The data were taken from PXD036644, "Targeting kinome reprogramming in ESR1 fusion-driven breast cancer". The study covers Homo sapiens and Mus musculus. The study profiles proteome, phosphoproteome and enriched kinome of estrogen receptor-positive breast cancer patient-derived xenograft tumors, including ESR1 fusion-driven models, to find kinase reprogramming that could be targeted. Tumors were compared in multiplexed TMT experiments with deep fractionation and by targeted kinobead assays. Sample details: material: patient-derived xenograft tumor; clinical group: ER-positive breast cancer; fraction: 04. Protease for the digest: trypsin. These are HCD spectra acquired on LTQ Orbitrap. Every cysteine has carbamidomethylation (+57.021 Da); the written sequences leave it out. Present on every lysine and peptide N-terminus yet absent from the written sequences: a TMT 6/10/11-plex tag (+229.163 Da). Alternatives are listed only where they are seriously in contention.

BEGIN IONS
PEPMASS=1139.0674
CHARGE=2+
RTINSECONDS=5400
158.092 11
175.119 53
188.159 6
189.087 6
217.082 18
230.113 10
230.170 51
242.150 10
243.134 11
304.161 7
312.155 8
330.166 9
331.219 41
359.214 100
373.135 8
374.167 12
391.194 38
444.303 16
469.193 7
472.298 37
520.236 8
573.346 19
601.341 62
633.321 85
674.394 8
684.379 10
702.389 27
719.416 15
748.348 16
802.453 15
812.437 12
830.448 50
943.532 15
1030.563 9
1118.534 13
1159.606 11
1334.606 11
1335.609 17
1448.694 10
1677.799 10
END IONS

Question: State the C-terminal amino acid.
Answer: Arginine [R].

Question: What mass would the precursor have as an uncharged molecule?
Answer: Applying (m/z − 1.00728) × 2 yields 2276.120 Da.

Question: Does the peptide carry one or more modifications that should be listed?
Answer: No, none.

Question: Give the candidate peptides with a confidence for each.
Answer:
1. ELETQISELQEDLESER [very high]

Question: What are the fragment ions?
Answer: 158.09 [y1-NH3] | 175.12 [y1] | 189.09 [internal-SE-CO] | 217.08 [internal-SE] | 230.11 [internal-TQ] | 230.17 [intact tag] | 242.15 [internal-QI] | 243.13 [internal-LE] | 304.16 [y2] | 312.16 [internal-ISE-H2O] | 330.17 [internal-ISE] | 331.22 [a1] | 359.21 [b1] | 373.14 [internal-QED] | 374.17 [y3-NH3] | 391.19 [y3] | 444.30 [a2] | 472.30 [b2] | 520.24 [y4] | 573.35 [a3] | 601.34 [b3] | 633.32 [y5] | 674.39 [a4] | 684.38 [b4-H2O] | 702.39 [b4] | 748.35 [y6] | 802.45 [a5] | 812.44 [b5-H2O] | 830.45 [b5] | 943.53 [b6] | 1030.56 [b7] | 1118.53 [y9] | 1159.61 [b8] | 1334.61 [y11] | 1335.61 [y11 M+1]

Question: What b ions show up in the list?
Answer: b1, b2, b3, b4, b5, b6, b7 and b8.

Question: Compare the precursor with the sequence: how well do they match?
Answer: Error in ppm: -0.9 (calculated m/z 1139.0684).